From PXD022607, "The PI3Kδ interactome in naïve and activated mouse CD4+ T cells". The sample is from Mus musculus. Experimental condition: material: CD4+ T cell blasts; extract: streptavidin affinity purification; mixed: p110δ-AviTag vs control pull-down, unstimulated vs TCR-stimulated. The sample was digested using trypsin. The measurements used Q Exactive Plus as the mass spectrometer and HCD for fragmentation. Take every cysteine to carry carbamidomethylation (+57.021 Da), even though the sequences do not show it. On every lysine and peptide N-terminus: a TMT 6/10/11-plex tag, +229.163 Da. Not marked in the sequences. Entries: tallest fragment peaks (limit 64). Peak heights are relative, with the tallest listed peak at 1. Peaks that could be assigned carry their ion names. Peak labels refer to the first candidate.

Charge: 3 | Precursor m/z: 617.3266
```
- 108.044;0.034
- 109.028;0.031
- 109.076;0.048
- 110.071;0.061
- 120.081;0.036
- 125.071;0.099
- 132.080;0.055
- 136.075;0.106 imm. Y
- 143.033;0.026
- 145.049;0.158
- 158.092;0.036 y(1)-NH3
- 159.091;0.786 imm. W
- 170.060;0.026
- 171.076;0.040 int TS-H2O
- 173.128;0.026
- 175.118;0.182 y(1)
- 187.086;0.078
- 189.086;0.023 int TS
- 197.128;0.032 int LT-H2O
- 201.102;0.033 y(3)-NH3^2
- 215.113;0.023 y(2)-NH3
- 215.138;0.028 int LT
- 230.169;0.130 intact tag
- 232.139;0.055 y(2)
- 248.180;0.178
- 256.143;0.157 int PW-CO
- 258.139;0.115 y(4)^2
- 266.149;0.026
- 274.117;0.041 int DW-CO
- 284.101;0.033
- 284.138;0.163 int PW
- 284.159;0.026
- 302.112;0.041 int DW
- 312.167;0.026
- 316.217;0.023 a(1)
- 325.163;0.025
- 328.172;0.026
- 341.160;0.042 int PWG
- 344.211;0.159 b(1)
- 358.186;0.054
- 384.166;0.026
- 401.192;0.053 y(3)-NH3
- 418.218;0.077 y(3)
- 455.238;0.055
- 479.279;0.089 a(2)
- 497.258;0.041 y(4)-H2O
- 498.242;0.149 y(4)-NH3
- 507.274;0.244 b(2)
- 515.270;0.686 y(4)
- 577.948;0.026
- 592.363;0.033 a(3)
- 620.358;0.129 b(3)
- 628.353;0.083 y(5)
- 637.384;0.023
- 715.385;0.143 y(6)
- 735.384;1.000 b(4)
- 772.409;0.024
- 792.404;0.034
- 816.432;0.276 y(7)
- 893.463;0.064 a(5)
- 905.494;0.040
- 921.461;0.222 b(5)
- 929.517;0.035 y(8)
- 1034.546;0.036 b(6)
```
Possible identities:
1) NYLDWLTSIPWGR, 99%
Modified residues: only the fixed ones
Molecular formula: C85[13C]4H129N20[15N]O22
Theoretical neutral mass: 1848.9726 Da
Precursor error: -7.9 ppm
Bond coverage: 12 of 12
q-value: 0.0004
From protein: Lon protease homolog, mitochondrial (Lonp1, Q8CGK3)
Species: Mus musculus
Measured neutral mass: 1848.958 Da
Stretches of unproven order: none